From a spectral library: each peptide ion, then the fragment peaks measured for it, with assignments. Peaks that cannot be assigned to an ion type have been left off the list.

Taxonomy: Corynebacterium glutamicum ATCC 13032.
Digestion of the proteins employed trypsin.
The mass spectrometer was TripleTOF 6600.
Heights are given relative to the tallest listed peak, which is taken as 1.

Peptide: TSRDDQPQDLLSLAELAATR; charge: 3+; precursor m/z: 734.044
175.117; 0.14 = y1 / 259.140; 0.11 = y2-17 / 341.146; 0.34 = int DQP / 418.246; 0.20 = y4 / 531.321; 0.18 = y5 / 575.248; 0.40 = b5 / 660.363; 0.21 = y6 / 703.292; 1.00 = b6 / 713.406; 0.12 = y7-18 / 731.412; 0.37 = y7
844.489; 0.17 = y8 / 931.513; 0.61 = y9 / 1043.443; 0.51 = b9 / 1044.606; 0.18 = y10 / 1156.523; 0.11 = b10
Confidence: confident, 99%

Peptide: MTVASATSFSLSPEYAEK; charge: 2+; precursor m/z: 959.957
130.087; 0.17 = y1-17 / 136.075; 0.20 = immonium Y / 147.114; 0.20 = y1 / 199.108; 0.20 = int PE-28 / 201.124; 0.34 = int TV / 205.104; 0.22 = a2 / 215.085; 1.00 = b2-18 / 227.104; 0.43 = int PE / 233.098; 0.34 = b2 / 258.142; 0.46 = y2-18
276.156; 0.26 = y2 / 314.148; 0.74 = b3-18 / 332.167; 0.31 = b3 / 347.196; 0.31 = y3 / 477.203; 0.20 = int SPEY / 510.263; 0.69 = y4 / 736.355; 0.99 = y6 / 823.387; 0.26 = y7 / 1023.507; 0.18 = y9 / 1170.591; 0.17 = y10
1429.664; 0.12 = y13
Confidence: confident, 99%